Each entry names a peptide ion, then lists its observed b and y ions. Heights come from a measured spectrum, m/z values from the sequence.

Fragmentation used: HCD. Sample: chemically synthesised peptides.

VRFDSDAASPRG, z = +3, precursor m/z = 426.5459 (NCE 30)
165.100=0.06 <y3++>
208.616=0.06 <y4++>
232.140=1.00 <y2+>
256.177=0.49 <b2+>
259.640=0.03 <b4++>
303.156=0.02 <b5++>
329.193=0.51 <y3+>
360.669=0.06 <b6++>
396.188=0.03 <b7++>
416.225=1.00 <y4+>
431.706=0.18 <b8++>
487.262=0.81 <y5+>
518.272=0.19 <b4+>
558.299=0.25 <y6+>
589.781=0.02 <y11++>
605.304=0.41 <b5+>
673.326=0.63 <y7+>
720.331=0.88 <b6+>
760.358=0.21 <y8+>
791.368=0.49 <b7+>
862.405=0.24 <b8+>

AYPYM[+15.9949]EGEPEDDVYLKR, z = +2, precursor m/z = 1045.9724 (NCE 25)
175.119=0.03 <y1+>
235.108=0.01 <b2+>
579.361=0.01 <y4+>
678.430=0.03 <y5+>
771.302=0.02 <b6+>
793.457=0.04 <y6+>
798.864=0.04 <y13++>
908.484=0.01 <y7+>
928.922=1.00 <y15++>
957.366=0.06 <b8+>
1010.454=0.04 <y16++>
1134.579=0.24 <y9+>
1263.622=0.02 <y10+>
1320.643=0.07 <y11+>
1449.686=0.04 <y12+>
1596.721=0.01 <y13+>

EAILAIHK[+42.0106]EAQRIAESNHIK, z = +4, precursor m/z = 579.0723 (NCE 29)
147.113=0.05 <y1+>
201.087=0.05 <b2+>
260.197=0.03 <y2+>
314.171=0.02 <b3+>
568.304=0.36 <y14+++>
598.331=0.03 <y5+>
605.999=0.37 <y15+++>
629.678=1.00 <y16+++>
633.849=0.05 <y11++>
667.373=0.89 <y17+++>
698.371=0.08 <y12++>
701.894=0.02 <b12++>
705.067=0.24 <y18+++>
728.746=0.03 <y19+++>
783.423=0.18 <y13++>
793.954=0.06 <b14++>
851.953=0.15 <y14++>
908.495=0.04 <y15++>
944.013=0.02 <y16++>